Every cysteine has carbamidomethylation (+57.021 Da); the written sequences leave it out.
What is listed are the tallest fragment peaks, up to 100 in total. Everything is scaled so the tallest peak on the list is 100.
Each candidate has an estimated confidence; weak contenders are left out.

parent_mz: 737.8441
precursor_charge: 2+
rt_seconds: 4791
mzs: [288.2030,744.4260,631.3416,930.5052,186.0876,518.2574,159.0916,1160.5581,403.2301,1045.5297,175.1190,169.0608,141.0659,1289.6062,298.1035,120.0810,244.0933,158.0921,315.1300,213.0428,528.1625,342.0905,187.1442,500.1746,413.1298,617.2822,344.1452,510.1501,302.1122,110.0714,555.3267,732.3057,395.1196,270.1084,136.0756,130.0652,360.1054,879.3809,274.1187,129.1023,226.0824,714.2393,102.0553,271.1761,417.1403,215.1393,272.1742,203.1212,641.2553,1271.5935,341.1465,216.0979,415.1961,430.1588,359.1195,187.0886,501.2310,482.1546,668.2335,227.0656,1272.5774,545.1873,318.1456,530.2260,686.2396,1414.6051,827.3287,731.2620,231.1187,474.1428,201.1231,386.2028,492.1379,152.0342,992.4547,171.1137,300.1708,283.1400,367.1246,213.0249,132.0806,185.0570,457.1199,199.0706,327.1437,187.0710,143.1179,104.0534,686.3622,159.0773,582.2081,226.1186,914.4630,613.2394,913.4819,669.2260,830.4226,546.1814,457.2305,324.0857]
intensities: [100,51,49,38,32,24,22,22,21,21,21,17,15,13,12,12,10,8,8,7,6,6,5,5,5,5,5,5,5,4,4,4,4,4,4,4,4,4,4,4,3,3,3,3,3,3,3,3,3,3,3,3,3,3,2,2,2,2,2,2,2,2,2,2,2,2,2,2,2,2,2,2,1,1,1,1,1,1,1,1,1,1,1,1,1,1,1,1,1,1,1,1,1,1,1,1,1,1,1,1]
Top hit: ANEDDWLIDDLR
Match confidence: 99%
Other contenders: none close
PTMs: none
Share of listed intensity explained: 79%
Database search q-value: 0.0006
Peptide ends: one end was not made by the enzyme
Order not shown by the fragments: A1-N2
Fragment assignments:
102.0553  imm. E
158.0921  a(2)
159.0916  imm. W
169.0608  b(2)-NH3
175.1190  y(1)
186.0876  b(2)
187.0886  b(2) M+1
216.0979  int(NE-CO)
226.0824  int(NE-H2O)
244.0933  int(NE)
271.1761  y(2)-NH3
272.1742  int(WL-CO)
274.1187  int(DW-CO)
288.2030  y(2)
298.1035  b(3)-NH3
300.1708  int(WL)
302.1122  int(DW)
315.1300  b(3)
342.0905  int(EDD-H2O)
344.1452  int(IDD)
359.1195  int(NED)
360.1054  int(EDD)
386.2028  y(3)-NH3
403.2301  y(3)
413.1298  b(4)-NH3
415.1961  int(DWL)
417.1403  int(DDW)
430.1588  b(4)
457.2305  int(LIDD)
501.2310  y(4)-NH3
518.2574  y(4)
528.1625  b(5)-NH3
530.2260  int(DDWL)
545.1873  b(5)
546.1814  int(EDDW)
631.3416  y(5)
714.2393  b(6)-NH3
731.2620  b(6)
744.4260  y(6)
827.3287  b(7)-NH3
913.4819  y(7)-NH3
930.5052  y(7)
1045.5297  y(8)
1160.5581  y(9)
1271.5935  y(10)-H2O
1272.5774  y(10)-NH3
1289.6062  y(10)

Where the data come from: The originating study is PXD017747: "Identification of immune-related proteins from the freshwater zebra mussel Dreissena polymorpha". Source organism: Dreissena polymorpha. Cleavage enzyme: trypsin. Acquisition was done on Q Exactive HF.